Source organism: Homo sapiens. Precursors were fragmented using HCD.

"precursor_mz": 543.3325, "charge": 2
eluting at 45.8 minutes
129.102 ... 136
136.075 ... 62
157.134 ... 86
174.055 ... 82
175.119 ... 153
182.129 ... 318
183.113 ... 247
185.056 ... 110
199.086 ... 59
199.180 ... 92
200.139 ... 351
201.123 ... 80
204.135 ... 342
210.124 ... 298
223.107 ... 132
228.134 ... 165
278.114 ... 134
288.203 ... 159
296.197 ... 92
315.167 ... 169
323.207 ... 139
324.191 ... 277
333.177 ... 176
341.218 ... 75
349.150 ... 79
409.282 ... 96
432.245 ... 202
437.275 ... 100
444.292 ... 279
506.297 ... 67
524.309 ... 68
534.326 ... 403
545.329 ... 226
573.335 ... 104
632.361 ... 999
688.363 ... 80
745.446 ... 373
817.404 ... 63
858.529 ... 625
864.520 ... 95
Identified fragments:
204.135,y2 +GK
333.177,y3 +E
432.245,y4 +V
545.329,y5 +L
632.361,y6 +S
745.446,y7 +L
858.529,y8 +L
228.134,b2 +QV
341.218,b3 +L
129.102,y1-H2O
315.167,y3-H2O
210.124,b2-H2O
323.207,b3-H2O
324.191,b3-NH3
437.275,b4-NH3
524.309,b5-NH3
864.520,b8-H2O
200.139,a2
534.326,prec-H2O²⁺
183.113,LS-H2O internal
201.123,LS internal
Ranked matches:
- QVLLSLVEGK 99%
Calculated mass: 1084.6492 Da | Precursor mass error: +1.1 ppm | Bond coverage: 7 of 9 | Source protein: NCK-interacting protein with SH3 domain (NCKIPSD, Q9NZQ3) | Position in protein: 355-364 | Taxon: Homo sapiens | Observed mass: 1084.650 Da